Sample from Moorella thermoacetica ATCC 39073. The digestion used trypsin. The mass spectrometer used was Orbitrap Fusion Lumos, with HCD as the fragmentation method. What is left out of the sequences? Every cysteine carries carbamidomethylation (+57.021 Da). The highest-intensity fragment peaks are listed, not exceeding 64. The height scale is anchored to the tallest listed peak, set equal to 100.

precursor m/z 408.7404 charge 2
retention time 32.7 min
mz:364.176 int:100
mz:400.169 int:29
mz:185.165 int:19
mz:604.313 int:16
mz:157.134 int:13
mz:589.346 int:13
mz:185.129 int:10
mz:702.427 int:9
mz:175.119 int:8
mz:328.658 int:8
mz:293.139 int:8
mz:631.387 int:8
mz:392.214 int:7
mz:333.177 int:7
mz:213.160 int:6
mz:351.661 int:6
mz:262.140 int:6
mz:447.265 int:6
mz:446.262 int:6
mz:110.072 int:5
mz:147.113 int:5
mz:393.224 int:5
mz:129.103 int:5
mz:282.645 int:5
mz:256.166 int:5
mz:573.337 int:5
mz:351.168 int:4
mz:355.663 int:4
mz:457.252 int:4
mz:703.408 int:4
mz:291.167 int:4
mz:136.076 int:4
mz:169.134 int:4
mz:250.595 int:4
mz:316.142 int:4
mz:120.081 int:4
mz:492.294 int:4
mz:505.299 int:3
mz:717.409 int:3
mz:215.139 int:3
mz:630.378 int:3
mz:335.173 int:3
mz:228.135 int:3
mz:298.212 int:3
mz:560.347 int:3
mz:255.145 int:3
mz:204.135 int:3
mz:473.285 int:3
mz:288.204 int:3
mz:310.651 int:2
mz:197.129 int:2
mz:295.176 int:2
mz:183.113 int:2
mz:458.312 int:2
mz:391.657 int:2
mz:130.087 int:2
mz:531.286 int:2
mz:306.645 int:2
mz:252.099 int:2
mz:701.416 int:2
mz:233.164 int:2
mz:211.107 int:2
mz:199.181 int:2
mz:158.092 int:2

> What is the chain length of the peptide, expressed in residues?
Residues: 7.

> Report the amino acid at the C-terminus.
That is arginine (R).

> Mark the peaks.
ion	m/z
y1 +R	175.12
y4 +ANP	457.25
y6 +LF	717.41
b2 +VL	213.16
y1-NH3	158.09
y2-NH3	255.15
a2	185.17
imm F	120.08

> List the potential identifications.
1) VLFANPR, 95%
Apparently also in the isolation window: LAAILADK (2+), giving y1 147.11, b2 185.13, b3 256.17, y2 262.14, y3 333.18, y4 446.26, y6 630.38, y7 701.42